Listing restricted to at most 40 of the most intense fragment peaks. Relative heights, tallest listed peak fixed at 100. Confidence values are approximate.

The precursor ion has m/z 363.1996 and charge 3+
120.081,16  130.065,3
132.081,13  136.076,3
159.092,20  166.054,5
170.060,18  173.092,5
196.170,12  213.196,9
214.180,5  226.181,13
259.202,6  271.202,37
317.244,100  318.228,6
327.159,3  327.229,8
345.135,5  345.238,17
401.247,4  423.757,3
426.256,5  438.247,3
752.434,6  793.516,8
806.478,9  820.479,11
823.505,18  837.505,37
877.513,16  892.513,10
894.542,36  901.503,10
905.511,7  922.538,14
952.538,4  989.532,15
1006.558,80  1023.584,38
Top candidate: WPRVRGVAM(+15.99) - fairly high
Modified residues: oxidation on M9
Elemental formula: C48H78N16O11S
Calculated monoisotopic mass: 1086.5757 Da
Matched intensity: 23%
Protein: Large ribosomal subunit protein uL2 (RPL8, P62917)
Taxon: Homo sapiens
Neutral mass: 1086.577 Da
Fragment assignments:
120.081,16(?)  130.065,3(?)
132.081,13(?)  136.076,3(?)
159.092,20(immonium W)  166.054,5(y1)
170.060,18(?)  173.092,5(y2-CH4SO)
196.170,12(?)  213.196,9(?)
214.180,5(?)  226.181,13(?)
259.202,6(?)  271.202,37(?)
317.244,100(?)  318.228,6(?)
327.159,3(?)  327.229,8(?)
345.135,5(?)  345.238,17(?)
401.247,4(?)  423.757,3(?)
426.256,5(b7²⁺)  438.247,3(?)
752.434,6(b6)  793.516,8(?)
806.478,9(?)  820.479,11(?)
823.505,18(?)  837.505,37(y8-CH4SO)
877.513,16(?)  892.513,10(?)
894.542,36(a8)  901.503,10(y8)
905.511,7(b8-NH3)  922.538,14(b8)
952.538,4(?)  989.532,15(?)
1006.558,80(?)  1023.584,38(?)

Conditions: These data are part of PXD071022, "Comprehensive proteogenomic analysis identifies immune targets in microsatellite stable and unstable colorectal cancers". The sample derives from Homo sapiens. The peptides went into the measurement without being digested by a protease. MS/MS acquired on Orbitrap Ascend.